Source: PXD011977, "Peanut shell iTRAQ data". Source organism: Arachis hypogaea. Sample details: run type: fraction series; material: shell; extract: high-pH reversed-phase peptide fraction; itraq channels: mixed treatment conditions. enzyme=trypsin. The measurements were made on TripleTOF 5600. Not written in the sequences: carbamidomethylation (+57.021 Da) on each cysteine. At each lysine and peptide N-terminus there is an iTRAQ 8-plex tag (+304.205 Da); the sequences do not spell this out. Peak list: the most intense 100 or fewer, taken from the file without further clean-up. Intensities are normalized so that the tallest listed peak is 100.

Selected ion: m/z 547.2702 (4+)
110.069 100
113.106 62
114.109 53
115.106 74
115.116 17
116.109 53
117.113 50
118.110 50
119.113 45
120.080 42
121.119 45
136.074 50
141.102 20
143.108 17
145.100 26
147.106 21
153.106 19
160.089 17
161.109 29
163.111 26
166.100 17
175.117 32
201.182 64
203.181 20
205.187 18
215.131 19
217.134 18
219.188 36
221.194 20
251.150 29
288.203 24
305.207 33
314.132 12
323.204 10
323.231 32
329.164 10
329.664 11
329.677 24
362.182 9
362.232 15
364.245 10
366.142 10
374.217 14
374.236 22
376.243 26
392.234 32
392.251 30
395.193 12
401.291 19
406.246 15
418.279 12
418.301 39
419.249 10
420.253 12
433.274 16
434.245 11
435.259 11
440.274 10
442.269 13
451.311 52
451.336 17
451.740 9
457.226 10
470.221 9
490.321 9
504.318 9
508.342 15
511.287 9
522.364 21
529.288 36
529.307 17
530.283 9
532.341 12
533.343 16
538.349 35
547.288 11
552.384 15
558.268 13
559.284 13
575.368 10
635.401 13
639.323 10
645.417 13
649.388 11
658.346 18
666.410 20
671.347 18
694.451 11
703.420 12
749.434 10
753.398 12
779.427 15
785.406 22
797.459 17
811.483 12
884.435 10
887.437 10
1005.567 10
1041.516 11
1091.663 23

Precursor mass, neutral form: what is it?
M = (m/z − 1.00728) × 4 = 2185.052 Da.

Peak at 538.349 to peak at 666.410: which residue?
The gap equals 128.061 and corresponds to glutamine (Q), which has a residue mass of 128.059.

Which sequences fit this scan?
SHEMLENEDMQHLLR
ID confidence: 0.99
Competing matches: n/a

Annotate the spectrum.
m/z 110.069: imm H
m/z 113.106: tag reporter
m/z 114.109: tag reporter
m/z 115.106: tag reporter
m/z 115.116: tag reporter
m/z 116.109: tag reporter
m/z 117.113: tag reporter
m/z 118.110: tag reporter
m/z 119.113: tag reporter
m/z 121.119: tag reporter
m/z 175.117: y1
m/z 288.203: y2
m/z 329.677: b3(2+)
m/z 364.245: a1
m/z 392.251: b1
m/z 395.193: b4(2+)
m/z 401.291: y3
m/z 451.740: b5(2+)
m/z 511.287: b2-H2O
m/z 529.307: b2
m/z 538.349: y4
m/z 649.388: y5-NH3
m/z 658.346: b3
m/z 666.410: y5
m/z 797.459: y6
m/z 1041.516: y8

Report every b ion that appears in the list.
b1, b2, b3, b4 and b5.

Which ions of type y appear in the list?
y1, y2, y3, y4, y5, y6 and y8.

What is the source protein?
Calmodulin-binding protein 60 B (Ahy_B01g055097, A0A445AV84), residues 598 to 612; the same sequence is also encoded elsewhere (other genes: 3).